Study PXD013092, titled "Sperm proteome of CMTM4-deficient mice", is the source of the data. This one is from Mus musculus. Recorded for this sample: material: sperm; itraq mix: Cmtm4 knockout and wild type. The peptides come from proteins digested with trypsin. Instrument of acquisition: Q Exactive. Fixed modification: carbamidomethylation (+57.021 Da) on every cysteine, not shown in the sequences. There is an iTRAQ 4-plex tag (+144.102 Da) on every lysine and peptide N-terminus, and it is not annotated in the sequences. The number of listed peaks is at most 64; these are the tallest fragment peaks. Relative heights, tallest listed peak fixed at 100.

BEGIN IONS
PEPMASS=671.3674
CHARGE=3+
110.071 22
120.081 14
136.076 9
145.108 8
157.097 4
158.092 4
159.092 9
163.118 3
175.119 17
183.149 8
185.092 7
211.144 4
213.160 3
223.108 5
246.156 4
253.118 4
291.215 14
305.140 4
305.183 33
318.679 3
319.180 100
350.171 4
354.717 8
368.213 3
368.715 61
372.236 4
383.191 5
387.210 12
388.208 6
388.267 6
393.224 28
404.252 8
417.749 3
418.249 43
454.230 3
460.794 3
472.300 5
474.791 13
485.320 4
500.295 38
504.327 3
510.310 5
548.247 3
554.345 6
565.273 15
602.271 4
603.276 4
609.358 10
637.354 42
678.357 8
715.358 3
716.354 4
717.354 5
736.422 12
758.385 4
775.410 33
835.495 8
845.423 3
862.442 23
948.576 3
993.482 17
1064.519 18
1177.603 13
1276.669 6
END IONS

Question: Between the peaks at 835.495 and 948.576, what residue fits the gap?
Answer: A difference of 113.081 is observed; it matches leucine or isoleucine (L/I), residue mass 113.084.

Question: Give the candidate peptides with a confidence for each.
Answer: NQLHVVLAMSPIGDAFR
Chance of being right: 0.99
Runners-up: n/a

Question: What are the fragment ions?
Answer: 110.071: imm H | 120.081: imm F | 145.108: tag ion | 157.097: int SP-CO | 158.092: y1-NH3 | 175.119: y1 | 183.149: int PI-CO | 185.092: int SP | 211.144: int PI | 213.160: int VL | 319.180: b4^2 | 368.715: b5^2 | 383.191: int PIGD | 387.210: b2 | 388.208: y7^2 | 393.224: y3 | 418.249: b6^2 | 454.230: int PIGDA | 472.300: a3 | 474.791: b7^2 | 500.295: b3 | 510.310: b8^2 | 548.247: y5-NH3 | 565.273: y5 | 609.358: a4 | 637.354: b4 | 678.357: y6 | 736.422: b5 | 758.385: y7-NH3 | 775.410: y7 | 835.495: b6 | 845.423: y8-NH3 | 862.442: y8 | 948.576: b7 | 993.482: y9 | 1064.519: y10 | 1177.603: y11 | 1276.669: y12

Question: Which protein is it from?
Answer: Dynein axonemal heavy chain 7 (Dnah7b, L7N1Y0), residues 2511 to 2527; number of other genes with the same peptide: 2.

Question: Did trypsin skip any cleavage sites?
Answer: There are none.